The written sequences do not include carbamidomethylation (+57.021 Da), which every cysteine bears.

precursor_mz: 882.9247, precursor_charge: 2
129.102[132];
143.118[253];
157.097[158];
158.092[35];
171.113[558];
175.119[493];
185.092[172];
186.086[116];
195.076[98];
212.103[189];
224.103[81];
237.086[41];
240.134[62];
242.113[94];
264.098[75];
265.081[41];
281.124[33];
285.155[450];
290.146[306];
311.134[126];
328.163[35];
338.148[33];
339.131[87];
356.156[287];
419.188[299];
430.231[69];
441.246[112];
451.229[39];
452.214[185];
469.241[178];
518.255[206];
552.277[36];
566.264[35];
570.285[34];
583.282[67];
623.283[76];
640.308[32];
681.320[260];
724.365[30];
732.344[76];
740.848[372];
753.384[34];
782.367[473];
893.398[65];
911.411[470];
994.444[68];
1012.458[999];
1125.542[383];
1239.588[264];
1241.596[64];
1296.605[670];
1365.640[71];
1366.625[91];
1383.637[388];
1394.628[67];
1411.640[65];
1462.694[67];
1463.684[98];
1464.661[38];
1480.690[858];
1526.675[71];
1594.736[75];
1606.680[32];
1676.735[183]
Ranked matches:
1. VANPSGNLTETYVQ[+0.9840]DR | 0.99
Modifications: deamidation on Q14
Error: +1.3 ppm
Explained intensity: 84%
Bond coverage: 14 of 15
Source protein: Filamin-A (FLNA, P21333)
Measured neutral mass: 1763.835 Da
Fragment annotation:
143.118  a2
157.097  int PS-CO
158.092  y1-NH3
171.113  b2
175.119  y1
185.092  int PS
186.086  int AN
212.103  int NP
224.103  int PSG-H2O
242.113  int PSG
285.155  b3
290.146  y2
356.156  int NPSG
419.188  y3
441.246  a5
451.229  b5-H2O
452.214  b5-NH3
469.241  b5
518.255  y4
570.285  int PSGNLT
623.283  b7-NH3
640.308  b7
681.320  y5
740.848  y13(2+)
753.384  b8
782.367  y6
893.398  y7-H2O
911.411  y7
994.444  y8-H2O
1012.458  y8
1125.542  y9
1239.588  y10
1296.605  y11
1365.640  y12-H2O
1383.637  y12
1480.690  y13
1594.736  y14

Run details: The sample comes from Homo sapiens. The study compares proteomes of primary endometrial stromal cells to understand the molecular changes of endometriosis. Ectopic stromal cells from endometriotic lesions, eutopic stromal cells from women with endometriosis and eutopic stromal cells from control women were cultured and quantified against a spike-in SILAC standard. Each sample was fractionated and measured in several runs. Experimental condition: method: SILAC spike-in standard, Q Exactive LC-MS/MS. Proteins were proteolysed with trypsin. Fragmentation | HCD.